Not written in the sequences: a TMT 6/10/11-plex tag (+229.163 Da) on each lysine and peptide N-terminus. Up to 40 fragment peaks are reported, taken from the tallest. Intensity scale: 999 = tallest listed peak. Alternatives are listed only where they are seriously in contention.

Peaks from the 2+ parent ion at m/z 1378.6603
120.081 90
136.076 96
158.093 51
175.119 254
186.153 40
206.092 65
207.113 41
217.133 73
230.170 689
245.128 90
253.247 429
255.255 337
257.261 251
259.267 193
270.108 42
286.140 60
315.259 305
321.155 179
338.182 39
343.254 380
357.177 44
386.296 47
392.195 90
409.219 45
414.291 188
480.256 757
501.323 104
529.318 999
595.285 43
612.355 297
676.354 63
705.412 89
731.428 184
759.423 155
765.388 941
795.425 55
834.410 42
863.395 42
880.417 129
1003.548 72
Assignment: IADM[Oxidation]FPFFEGTVFEN[Deamidated]GIDAAYR (confidence 98%)
Mods: oxidation on M4 and deamidation on N15 | Calculated mass: 2755.3043 Da | Bond coverage: 11 of 21 | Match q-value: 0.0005 | Residues whose order the peaks leave open: F5-E14, G16-I17
Peak labels: 120.081 = F immonium, 136.076 = Y immonium, 158.093 = y1-NH3+, 175.119 = y1+, 217.133 = int(FP-CO), 230.170 = tag ion, 245.128 = int(FP), 286.140 = int(N[Deamidated]GI), 315.259 = a1+, 321.155 = y2-NH3+, 338.182 = y2+, 343.254 = b1+, 357.177 = int(GIDA), 386.296 = a2+, 392.195 = y3-NH3+, 409.219 = y3+, 414.291 = b2+, 480.256 = y4+, 501.323 = a3+, 529.318 = b3+, 595.285 = y5+, 612.355 = b4-CH4SO+, 676.354 = b4+, 759.423 = b5-CH4SO+, 765.388 = y7+, 863.395 = y8-NH3+, 880.417 = y8+, 1003.548 = b7-CH4SO+

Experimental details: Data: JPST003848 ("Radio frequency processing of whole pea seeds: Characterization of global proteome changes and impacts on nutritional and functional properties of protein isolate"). Organism(s): Lathyrus oleraceus subsp. oleraceus. The digesting enzyme was trypsin. Instrument of acquisition: Q Exactive.